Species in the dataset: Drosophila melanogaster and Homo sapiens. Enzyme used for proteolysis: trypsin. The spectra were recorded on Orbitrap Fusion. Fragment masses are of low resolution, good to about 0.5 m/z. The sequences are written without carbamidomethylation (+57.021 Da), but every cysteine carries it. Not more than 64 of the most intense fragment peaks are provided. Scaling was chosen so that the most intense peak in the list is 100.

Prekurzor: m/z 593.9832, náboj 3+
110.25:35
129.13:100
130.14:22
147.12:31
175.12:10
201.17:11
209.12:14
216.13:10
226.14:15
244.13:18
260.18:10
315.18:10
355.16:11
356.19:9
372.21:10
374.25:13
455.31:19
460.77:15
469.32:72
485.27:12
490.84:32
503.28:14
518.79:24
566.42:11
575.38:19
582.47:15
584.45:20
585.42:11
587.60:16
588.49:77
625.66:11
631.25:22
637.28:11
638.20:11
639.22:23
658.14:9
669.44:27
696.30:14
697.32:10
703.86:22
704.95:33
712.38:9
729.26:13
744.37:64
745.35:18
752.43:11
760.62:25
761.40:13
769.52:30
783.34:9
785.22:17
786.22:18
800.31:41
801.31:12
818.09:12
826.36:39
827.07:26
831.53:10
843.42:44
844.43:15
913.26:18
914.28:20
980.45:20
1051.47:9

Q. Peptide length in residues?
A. A total of 17 residues.

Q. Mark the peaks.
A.
y1-H2O: 129.13
y1: 147.12
y2: 260.18
b3: 372.21
y3: 374.25
b10^2: 469.32
y8^2: 490.84
y4: 503.28
b11^2: 518.79
b12-H2O^2: 566.42
b12^2: 575.38
y5: 631.25
b13^2: 639.22
y13^2: 669.44
b14^2: 703.86
y14^2: 704.95
b8: 729.26
y6: 744.37
y6 isotope: 745.35
y15^2: 769.52
b9: 800.31
b9 isotope: 801.31
y16^2: 826.36
y7: 843.42
y7 isotope: 844.43
y8: 980.45
y9: 1051.47

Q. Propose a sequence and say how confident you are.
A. KNEASGAAAHVIQENIK, 99%

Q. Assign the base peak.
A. The m/z 129.13 peak is y1-H2O, meaning the last residue (K), charge 1+ after loss of water.

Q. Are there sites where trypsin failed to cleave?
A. 1 altogether: after K1.